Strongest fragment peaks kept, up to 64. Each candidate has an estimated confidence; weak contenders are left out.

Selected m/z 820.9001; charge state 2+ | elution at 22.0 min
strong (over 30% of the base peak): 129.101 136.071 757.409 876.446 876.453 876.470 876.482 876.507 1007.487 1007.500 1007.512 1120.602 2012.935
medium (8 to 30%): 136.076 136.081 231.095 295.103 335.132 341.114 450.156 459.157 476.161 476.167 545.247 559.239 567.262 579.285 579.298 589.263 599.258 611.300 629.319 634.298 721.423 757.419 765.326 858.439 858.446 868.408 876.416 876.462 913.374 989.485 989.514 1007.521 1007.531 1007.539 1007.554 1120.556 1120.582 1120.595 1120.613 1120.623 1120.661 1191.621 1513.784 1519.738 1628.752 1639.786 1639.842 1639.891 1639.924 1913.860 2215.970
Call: YGNDALMPSLTETKT
Certainty: strong, 90%
Modified residues: none | Chemical formula: C70H113N17O26S | Mass error: +5.7 ppm | Cleavages seen: 6 of 14 | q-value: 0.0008 | Protein: Amyloid-beta precursor protein (APP, P05067) | Protein positions: 588-602 | Species: Homo sapiens | Measured neutral mass: 1639.786 Da | Order not fixed by the main ion series: Y1-N3, P8-L10, T11-T15
Fragment matches: 136.076 [Imm-Y], 335.132 [b3], 450.156 [b4], 579.298 [y5], 634.298 [b6], 765.326 [b7], 858.446 [y8-H2O], 876.470 [y8], 989.485 [y9-H2O], 1007.512 [y9], 1120.595 [y10], 1191.621 [y11]

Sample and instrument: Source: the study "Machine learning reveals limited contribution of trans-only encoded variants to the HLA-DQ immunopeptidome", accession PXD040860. Source organism: Homo sapiens. Experimental condition: run type: fraction series; strain: IHW09031; material: HLA-homozygous B lymphoblastoid cells; medium: RPMI with 15% fetal bovine serum and sodium pyruvate; extract: HLA-DQ-bound peptides (SPVL3 antibody affinity eluate); fraction: RP-HPLC fraction 21. Prep note: protease digestion skipped. Measurements were performed with TripleTOF 5600 as the instrument.